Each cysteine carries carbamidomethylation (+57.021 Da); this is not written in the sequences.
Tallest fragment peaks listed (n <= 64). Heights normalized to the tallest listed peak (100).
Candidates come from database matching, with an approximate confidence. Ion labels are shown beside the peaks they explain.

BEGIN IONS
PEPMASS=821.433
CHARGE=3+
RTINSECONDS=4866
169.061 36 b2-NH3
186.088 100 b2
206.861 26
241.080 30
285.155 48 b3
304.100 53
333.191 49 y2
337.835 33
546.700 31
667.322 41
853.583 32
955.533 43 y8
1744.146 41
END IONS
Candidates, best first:
#1 GQVVTIWAAGAGATHSPPTDLVWK, 0.60
Neutral mass: 2461.277 Da

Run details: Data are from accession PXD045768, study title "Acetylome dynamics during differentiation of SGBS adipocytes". Species of origin: Homo sapiens. Sample details: strain: SGBS; material: differentiating adipocytes (cells); treatment: adipogenic differentiation; extract: acetyl-lysine immunoaffinity enriched peptides. Cleavage enzyme: trypsin. Acquired on Q Exactive HF.